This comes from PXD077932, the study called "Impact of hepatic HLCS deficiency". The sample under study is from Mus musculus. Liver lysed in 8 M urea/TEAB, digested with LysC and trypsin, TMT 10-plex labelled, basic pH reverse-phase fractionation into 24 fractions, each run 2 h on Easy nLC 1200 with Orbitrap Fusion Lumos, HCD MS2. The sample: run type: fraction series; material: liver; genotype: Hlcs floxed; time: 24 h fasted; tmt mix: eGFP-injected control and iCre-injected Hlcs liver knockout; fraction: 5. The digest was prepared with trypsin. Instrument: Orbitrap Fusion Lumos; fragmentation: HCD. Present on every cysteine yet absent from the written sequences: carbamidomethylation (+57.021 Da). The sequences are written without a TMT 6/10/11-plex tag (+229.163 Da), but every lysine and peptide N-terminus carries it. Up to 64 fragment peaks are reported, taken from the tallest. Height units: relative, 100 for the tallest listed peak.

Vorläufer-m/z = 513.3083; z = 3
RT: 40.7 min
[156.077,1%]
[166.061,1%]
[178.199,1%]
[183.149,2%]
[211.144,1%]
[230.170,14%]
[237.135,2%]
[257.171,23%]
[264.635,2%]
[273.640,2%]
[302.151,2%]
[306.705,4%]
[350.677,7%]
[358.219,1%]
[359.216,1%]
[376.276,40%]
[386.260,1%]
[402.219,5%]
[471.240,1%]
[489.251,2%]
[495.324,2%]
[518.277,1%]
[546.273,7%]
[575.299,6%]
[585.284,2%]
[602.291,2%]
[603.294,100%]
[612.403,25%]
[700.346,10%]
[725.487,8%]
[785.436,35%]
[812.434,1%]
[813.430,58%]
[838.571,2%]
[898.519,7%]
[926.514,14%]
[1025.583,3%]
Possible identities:
* GDSGGPLIVHK: 0.99
Chemical formula: C63[13C]8H118N16[15N]2O19; Theoretical neutral mass: 1536.9030 Da; Share of listed intensity explained: 94%; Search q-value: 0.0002; Observed mass: 1536.903 Da
Interpreted peaks: [(183.15, "int PL-CO"), (211.14, "int PL"), (230.17, "cleaved tag"), (237.14, "int VH"), (257.17, "y2++"), (306.71, "y3++"), (376.28, "y1"), (402.22, "b2"), (471.24, "b3-H2O"), (489.25, "b3"), (495.32, "y2-H2O"), (518.28, "a4"), (546.27, "b4"), (575.30, "a5"), (585.28, "b5-H2O"), (603.29, "b5"), (612.40, "y3"), (700.35, "b6"), (725.49, "y4"), (785.44, "a7"), (813.43, "b7"), (838.57, "y5"), (898.52, "a8"), (926.51, "b8"), (1025.58, "b9")]